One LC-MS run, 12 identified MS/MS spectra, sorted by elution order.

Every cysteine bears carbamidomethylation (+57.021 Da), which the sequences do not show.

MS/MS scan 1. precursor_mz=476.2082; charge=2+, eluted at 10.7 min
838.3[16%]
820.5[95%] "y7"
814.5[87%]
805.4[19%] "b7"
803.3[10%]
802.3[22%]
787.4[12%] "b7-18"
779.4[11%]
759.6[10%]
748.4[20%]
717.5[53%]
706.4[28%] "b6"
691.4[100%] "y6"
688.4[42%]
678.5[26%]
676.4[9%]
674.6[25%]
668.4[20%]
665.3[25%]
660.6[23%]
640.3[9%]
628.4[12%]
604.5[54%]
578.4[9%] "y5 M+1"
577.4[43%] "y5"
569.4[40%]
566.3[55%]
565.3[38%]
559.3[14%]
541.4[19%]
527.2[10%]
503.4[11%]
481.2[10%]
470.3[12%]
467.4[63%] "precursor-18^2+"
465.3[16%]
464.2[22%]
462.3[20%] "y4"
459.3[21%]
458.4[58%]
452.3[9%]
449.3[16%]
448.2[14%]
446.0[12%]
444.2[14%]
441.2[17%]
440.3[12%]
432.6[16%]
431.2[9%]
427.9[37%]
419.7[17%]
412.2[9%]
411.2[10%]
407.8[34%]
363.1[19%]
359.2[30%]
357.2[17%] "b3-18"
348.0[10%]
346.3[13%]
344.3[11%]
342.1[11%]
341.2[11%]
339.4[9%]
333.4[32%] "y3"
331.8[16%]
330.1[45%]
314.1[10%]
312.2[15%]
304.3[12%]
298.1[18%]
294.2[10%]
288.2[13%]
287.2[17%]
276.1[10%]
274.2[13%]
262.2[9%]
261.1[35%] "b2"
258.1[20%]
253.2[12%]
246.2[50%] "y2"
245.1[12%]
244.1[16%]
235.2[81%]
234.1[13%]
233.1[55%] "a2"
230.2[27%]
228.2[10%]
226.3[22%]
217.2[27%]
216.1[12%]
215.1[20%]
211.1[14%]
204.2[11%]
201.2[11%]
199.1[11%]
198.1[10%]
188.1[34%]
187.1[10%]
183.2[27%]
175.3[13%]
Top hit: MENDESVK (99%)
Chemical formula: C37H62N10O17S
Monoisotopic mass: 950.4015 Da
Precursor error: +0.4 ppm
Backbone bonds with an ion: 7 of 7
Organism: Mus musculus

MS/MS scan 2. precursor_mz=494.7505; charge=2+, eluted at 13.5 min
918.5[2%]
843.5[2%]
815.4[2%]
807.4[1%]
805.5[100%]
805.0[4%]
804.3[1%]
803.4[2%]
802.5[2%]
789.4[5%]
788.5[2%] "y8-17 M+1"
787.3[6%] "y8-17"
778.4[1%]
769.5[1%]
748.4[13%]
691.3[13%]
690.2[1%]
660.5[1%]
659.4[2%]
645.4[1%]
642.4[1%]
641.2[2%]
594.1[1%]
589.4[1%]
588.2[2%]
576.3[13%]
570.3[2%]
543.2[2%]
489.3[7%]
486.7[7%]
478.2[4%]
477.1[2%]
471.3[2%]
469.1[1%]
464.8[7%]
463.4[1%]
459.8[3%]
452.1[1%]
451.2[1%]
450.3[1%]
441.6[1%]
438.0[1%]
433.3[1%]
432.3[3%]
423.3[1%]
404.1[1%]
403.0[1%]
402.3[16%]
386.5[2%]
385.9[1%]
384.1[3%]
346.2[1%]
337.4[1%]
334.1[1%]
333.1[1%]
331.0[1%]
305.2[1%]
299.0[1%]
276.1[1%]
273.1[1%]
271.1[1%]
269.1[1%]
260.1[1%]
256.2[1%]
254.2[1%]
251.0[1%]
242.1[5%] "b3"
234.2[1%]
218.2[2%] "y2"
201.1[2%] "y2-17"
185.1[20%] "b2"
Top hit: ALGGEDDLAK (90%)
Chemical formula: C41H69N11O17
Monoisotopic mass: 987.4873 Da
Precursor error: -0.9 ppm
Backbone bonds with an ion: 3 of 9
Organism: Mus musculus

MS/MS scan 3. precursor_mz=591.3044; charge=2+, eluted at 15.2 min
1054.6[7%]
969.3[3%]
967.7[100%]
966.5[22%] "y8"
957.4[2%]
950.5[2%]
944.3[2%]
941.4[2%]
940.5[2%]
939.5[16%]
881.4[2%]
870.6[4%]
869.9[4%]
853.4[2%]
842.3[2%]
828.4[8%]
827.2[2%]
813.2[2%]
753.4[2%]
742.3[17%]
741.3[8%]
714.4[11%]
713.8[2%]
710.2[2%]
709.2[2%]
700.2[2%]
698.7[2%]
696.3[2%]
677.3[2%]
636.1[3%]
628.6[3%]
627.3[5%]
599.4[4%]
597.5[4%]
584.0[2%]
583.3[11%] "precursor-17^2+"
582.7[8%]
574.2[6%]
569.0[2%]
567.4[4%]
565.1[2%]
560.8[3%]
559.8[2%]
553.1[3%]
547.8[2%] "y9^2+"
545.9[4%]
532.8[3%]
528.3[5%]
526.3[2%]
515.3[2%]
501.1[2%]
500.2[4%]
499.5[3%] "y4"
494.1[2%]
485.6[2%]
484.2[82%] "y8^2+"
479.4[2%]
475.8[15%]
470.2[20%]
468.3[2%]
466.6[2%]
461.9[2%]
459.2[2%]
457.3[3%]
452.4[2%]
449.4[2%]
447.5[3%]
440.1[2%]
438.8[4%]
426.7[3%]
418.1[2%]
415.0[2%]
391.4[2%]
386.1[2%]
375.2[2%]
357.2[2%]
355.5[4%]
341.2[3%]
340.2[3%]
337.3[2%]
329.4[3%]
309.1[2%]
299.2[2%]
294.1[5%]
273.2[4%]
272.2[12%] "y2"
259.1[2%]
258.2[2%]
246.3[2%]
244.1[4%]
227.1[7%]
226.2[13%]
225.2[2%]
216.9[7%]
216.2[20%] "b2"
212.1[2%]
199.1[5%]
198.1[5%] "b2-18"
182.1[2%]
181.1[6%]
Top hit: SQPQNQNIPR (85%); alternatively SAGGVAGGPAAGPGR (10%)
Different peptides fit this precursor.
Chemical formula: C48H80N18O17
Monoisotopic mass: 1180.5949 Da
Precursor error: -0.5 ppm
Backbone bonds with an ion: 4 of 9

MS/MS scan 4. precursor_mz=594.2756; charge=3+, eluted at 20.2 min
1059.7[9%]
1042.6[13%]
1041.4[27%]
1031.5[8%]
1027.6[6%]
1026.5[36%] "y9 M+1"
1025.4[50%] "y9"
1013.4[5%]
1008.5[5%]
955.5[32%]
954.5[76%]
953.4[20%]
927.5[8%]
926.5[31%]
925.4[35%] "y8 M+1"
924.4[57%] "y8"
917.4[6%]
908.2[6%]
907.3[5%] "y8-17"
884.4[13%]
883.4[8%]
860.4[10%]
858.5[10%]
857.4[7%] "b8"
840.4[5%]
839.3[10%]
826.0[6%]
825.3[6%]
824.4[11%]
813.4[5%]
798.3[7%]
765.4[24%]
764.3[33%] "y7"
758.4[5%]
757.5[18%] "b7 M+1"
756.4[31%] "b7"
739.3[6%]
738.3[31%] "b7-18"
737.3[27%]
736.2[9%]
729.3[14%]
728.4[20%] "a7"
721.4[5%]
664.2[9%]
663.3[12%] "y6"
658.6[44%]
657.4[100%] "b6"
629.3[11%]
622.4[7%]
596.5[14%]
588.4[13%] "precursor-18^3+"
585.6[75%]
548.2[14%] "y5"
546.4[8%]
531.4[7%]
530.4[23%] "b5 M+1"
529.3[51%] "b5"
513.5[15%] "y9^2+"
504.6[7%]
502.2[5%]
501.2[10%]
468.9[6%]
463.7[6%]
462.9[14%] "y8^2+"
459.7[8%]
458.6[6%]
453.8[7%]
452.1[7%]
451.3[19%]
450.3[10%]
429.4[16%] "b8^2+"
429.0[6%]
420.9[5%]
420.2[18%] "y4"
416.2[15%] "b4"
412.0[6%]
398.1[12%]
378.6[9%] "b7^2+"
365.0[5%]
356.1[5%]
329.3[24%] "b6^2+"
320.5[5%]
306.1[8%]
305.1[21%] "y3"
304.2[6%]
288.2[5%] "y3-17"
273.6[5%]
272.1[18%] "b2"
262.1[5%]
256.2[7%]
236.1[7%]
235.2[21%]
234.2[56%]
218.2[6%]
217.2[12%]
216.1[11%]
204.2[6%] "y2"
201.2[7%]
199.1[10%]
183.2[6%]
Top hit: RDGSLQVTCTDQDTGK (99%)
Chemical formula: C69H117N23O30S
Monoisotopic mass: 1779.8057 Da
Precursor error: -0.4 ppm
Backbone bonds with an ion: 12 of 15
Organism: Mus musculus

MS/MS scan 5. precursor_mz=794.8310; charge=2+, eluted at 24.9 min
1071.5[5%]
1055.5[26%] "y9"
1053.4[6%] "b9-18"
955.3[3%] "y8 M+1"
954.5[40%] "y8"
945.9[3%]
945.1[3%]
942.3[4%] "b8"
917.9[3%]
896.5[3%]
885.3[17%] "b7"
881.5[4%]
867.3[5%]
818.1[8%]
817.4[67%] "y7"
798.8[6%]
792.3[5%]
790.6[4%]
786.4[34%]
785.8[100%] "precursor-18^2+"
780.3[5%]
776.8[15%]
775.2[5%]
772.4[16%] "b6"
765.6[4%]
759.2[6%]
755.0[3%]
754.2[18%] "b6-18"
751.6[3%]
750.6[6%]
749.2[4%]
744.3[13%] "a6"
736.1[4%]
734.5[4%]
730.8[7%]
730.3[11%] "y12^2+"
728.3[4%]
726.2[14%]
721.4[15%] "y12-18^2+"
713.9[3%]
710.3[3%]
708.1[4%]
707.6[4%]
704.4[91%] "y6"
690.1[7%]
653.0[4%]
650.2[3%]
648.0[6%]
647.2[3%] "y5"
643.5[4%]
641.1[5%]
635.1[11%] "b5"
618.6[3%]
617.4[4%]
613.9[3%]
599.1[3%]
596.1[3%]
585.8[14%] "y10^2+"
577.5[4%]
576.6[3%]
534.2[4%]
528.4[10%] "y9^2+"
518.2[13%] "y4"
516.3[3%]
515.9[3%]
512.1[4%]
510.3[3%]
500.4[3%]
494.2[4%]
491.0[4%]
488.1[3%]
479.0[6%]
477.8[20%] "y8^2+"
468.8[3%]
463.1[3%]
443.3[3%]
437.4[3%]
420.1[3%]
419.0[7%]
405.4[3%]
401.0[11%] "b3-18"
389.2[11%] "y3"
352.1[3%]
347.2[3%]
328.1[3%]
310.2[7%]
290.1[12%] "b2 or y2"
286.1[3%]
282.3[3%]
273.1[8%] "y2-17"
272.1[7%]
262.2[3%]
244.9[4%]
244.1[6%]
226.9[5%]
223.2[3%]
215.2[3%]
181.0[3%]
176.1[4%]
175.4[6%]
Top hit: ECEDTHLGEEVDR (99%)
Chemical formula: C62H97N19O28S
Monoisotopic mass: 1587.6471 Da
Precursor error: +0.2 ppm
Backbone bonds with an ion: 9 of 12
Organism: Mus musculus

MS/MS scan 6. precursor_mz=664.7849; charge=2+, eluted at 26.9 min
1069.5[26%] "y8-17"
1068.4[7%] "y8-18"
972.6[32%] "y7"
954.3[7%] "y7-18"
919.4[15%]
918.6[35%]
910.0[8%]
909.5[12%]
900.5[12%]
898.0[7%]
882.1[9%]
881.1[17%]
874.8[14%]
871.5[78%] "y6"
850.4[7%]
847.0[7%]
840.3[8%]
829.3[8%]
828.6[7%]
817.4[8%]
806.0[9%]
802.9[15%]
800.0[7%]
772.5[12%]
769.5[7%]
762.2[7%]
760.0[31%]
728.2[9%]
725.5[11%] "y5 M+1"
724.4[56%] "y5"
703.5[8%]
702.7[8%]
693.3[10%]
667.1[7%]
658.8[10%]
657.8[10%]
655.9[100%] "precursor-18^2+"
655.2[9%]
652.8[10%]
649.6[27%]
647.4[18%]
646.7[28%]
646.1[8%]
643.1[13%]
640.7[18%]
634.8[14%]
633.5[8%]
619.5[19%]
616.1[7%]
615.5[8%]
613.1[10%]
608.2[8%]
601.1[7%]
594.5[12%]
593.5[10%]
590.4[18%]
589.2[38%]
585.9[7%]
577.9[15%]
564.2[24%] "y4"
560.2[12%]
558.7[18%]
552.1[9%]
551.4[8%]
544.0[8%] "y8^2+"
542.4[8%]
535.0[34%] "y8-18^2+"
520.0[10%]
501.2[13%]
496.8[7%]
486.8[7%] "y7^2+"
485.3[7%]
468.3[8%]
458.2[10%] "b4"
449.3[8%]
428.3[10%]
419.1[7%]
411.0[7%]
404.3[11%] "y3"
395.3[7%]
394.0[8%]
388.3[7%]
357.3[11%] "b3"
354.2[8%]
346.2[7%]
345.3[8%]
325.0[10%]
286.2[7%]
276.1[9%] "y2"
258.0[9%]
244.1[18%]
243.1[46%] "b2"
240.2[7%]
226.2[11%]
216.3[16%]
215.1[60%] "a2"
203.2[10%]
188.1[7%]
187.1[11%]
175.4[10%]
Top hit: LENTFCCQEK (99%)
Chemical formula: C54H85N15O20S2
Monoisotopic mass: 1327.5537 Da
Precursor error: +1.2 ppm
Backbone bonds with an ion: 7 of 9
Organism: Mus musculus

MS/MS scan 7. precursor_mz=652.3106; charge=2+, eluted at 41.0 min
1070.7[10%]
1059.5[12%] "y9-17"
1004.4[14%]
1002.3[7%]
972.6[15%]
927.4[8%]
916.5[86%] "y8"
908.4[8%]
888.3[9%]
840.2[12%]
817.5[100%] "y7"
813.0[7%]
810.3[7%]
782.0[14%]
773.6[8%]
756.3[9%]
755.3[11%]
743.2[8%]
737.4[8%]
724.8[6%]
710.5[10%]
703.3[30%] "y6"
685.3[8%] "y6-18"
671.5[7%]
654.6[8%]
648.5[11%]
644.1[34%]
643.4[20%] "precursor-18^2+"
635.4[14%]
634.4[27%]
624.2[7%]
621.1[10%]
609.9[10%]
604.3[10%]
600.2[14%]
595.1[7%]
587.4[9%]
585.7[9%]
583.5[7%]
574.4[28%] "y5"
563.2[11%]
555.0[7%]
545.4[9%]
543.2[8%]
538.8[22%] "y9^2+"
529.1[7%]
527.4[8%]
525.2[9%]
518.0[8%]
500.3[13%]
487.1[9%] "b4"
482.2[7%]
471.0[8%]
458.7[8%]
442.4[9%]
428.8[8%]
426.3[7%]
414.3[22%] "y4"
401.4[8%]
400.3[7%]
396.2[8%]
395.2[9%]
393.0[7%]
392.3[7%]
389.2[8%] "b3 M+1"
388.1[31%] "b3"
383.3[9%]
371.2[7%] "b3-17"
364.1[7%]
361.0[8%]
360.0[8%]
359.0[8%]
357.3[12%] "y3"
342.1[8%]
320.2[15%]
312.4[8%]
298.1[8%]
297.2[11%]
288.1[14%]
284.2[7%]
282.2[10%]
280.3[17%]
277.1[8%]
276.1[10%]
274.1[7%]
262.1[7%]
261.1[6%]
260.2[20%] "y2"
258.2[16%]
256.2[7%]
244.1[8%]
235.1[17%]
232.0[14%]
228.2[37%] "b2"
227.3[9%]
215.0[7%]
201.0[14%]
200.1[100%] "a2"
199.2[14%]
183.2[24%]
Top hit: NLCVNECGPLK (99%)
Chemical formula: C53H90N16O18S2
Monoisotopic mass: 1302.6060 Da
Precursor error: +0.5 ppm
Backbone bonds with an ion: 8 of 10
Organism: Mus musculus

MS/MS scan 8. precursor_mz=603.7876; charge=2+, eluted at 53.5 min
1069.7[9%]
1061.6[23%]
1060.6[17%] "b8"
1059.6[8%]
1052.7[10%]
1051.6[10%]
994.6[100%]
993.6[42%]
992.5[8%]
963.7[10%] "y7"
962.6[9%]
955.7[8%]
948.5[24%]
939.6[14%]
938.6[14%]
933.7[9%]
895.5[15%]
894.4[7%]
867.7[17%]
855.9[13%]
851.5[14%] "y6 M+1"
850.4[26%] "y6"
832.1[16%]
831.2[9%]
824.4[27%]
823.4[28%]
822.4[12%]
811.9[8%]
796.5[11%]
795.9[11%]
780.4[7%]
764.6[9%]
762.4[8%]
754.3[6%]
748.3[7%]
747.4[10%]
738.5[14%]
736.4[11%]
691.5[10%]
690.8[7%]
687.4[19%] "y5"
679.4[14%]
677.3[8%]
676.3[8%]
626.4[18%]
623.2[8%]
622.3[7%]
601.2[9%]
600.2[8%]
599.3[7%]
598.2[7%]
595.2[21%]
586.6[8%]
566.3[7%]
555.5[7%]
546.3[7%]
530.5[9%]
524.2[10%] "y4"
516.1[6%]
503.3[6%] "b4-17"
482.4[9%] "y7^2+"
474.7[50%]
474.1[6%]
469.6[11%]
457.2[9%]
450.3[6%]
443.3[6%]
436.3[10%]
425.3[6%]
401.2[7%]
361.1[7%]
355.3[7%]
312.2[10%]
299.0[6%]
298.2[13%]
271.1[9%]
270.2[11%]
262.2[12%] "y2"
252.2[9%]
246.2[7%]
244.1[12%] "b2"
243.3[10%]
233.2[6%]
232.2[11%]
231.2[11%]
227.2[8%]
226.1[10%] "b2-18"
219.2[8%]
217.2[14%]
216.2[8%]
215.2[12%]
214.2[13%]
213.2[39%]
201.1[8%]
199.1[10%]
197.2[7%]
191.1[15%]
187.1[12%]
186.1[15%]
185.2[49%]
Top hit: ENLYYYVDK (90%)
Chemical formula: C57H79N11O18
Monoisotopic mass: 1205.5605 Da
Precursor error: +0.2 ppm
Backbone bonds with an ion: 6 of 8
Organism: Mus musculus

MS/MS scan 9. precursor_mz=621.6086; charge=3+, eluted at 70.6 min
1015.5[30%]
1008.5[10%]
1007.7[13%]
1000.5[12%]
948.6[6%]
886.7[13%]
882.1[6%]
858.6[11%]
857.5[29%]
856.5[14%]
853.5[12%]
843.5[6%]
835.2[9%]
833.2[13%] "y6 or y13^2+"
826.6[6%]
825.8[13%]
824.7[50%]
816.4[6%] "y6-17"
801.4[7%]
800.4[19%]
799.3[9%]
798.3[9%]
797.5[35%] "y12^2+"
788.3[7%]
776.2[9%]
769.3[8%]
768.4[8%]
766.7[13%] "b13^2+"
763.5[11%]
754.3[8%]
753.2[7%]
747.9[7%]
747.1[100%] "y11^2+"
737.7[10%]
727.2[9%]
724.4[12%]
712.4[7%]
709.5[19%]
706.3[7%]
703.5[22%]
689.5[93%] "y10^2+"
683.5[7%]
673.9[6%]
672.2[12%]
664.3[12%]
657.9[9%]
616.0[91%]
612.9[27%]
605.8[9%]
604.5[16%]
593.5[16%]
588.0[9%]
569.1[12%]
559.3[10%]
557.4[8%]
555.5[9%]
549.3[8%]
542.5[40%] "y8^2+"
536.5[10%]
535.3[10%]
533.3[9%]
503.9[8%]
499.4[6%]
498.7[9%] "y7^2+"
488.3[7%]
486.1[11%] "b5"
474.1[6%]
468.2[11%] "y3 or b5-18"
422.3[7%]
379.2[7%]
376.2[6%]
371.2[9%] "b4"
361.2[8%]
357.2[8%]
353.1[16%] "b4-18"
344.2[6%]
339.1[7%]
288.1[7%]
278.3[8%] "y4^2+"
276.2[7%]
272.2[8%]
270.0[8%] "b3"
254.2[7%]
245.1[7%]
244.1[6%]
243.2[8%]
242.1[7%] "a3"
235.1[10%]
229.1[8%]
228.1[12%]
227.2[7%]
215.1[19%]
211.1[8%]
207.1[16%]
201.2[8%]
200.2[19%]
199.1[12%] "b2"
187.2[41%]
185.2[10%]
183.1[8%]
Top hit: (-17.03)-QSATDFFSYYDSHRR (99%)
Chemical formula: C83H111N23O27
Monoisotopic mass: 1861.8020 Da
Precursor error: +1.1 ppm
Backbone bonds with an ion: 8 of 14
Organism: Mus musculus

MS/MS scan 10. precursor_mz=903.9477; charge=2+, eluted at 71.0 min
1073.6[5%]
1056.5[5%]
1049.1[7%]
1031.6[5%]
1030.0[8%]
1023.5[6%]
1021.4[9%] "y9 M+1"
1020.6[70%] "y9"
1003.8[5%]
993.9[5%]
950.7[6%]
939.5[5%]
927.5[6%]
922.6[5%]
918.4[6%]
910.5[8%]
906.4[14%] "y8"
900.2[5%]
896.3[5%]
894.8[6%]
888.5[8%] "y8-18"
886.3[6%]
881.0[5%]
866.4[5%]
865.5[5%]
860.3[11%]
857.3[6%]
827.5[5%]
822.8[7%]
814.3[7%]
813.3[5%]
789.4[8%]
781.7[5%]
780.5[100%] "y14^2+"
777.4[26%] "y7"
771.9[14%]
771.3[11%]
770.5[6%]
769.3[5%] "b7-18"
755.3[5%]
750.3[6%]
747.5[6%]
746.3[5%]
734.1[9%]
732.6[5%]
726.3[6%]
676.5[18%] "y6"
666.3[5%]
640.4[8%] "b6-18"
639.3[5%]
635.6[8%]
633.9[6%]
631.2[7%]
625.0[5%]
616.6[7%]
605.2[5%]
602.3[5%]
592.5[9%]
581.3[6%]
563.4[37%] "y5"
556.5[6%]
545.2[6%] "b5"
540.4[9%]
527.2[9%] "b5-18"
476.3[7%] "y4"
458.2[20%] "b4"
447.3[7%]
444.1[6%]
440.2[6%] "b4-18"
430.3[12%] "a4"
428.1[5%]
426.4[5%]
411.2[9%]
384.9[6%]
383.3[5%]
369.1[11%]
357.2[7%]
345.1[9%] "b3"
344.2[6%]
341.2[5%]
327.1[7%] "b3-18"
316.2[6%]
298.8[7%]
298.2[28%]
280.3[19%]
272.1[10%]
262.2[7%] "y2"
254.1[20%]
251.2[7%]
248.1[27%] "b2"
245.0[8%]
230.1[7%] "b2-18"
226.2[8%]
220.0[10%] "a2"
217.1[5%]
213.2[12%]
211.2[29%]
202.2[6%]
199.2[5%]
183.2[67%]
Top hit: SCPISLENETISTLSR (99%)
Chemical formula: C74H127N21O29S
Monoisotopic mass: 1805.8829 Da
Precursor error: -1.2 ppm
Backbone bonds with an ion: 11 of 15
Organism: Mus musculus

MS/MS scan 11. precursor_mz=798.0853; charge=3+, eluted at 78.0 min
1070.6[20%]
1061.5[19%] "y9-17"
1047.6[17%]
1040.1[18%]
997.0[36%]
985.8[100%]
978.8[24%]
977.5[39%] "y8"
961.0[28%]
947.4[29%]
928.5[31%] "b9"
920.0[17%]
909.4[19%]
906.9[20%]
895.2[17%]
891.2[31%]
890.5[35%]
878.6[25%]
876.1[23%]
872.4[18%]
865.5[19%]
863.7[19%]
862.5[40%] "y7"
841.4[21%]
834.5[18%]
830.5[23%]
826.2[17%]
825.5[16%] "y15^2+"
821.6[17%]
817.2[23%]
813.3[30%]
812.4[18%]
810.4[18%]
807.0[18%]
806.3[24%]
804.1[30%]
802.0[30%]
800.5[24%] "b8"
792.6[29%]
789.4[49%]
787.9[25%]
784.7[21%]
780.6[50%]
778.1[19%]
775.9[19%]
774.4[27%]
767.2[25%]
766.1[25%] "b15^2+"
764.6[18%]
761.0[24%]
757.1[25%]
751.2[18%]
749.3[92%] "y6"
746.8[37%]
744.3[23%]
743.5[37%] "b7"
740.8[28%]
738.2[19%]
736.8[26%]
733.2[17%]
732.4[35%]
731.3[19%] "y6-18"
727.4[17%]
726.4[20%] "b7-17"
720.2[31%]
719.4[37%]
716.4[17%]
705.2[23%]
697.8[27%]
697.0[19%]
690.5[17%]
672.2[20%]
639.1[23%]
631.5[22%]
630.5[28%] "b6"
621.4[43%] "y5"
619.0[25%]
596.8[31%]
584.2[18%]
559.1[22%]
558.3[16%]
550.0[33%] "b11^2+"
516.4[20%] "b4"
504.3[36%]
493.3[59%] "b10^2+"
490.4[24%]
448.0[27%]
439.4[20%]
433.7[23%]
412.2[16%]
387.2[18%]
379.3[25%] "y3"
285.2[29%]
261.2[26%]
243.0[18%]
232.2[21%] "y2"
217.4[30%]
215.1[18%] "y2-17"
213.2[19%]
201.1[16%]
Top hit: RLFVGGLGQGISETDLQNQFGR (99%)
Chemical formula: C104H166N32O33
Monoisotopic mass: 2391.2295 Da
Precursor error: +1.9 ppm
Backbone bonds with an ion: 13 of 21
Organism: Mus musculus

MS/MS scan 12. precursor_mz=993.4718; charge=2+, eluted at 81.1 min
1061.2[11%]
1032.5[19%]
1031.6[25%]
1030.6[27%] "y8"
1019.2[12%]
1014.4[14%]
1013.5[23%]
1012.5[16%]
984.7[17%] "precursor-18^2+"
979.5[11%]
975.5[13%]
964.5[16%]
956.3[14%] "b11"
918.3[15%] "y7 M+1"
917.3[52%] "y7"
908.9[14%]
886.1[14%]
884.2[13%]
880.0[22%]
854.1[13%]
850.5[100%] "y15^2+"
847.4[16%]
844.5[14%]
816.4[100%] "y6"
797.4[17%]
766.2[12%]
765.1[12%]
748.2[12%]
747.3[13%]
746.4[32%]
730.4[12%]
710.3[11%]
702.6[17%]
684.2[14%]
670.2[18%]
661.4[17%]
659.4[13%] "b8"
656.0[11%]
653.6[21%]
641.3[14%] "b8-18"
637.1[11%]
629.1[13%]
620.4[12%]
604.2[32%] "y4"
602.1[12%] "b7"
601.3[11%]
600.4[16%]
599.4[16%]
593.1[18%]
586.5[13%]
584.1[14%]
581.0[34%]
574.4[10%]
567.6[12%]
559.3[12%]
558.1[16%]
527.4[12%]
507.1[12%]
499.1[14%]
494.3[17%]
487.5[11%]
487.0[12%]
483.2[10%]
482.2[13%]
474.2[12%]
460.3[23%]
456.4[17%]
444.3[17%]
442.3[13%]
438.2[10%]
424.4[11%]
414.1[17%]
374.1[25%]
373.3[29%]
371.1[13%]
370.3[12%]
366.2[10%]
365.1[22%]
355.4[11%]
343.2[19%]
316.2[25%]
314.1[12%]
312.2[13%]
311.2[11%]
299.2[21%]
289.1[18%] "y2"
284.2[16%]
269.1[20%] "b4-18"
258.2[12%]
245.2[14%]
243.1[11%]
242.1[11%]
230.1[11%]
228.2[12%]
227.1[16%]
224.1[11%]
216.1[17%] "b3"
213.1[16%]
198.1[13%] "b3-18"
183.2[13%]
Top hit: AGSAPAFGPEALTPDWENR (99%)
Chemical formula: C88H128N24O29
Monoisotopic mass: 1984.9279 Da
Precursor error: +0.6 ppm
Backbone bonds with an ion: 9 of 18
Organism: Mus musculus

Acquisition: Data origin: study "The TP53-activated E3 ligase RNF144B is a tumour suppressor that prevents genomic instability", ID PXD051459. Source organism: Mus musculus. The study asks which proteins the TP53 target E3 ubiquitin ligase RNF144B controls during suppression of transformation. Oncogene-expressing (E1A and HRas G12V) mouse embryonic fibroblasts carrying a control shRNA against Renilla luciferase or an shRNA against Rnf144b were compared by label-free steady-state proteomics in three biological replicates each. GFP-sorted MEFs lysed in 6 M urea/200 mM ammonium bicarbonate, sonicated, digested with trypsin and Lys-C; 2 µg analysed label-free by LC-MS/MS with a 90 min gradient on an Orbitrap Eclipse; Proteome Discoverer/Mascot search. Experimental condition: material: oncogene-expressing (E1A, HRas G12V) mouse embryonic fibroblasts; genotype: Rnf144b knockdown (shRNA); medium: DMEM with 10% FBS. Cleaved with trypsin. Spectra from Orbitrap Eclipse, fragmentation method HCD. The fragment scans are low resolution (about ±0.5 m/z).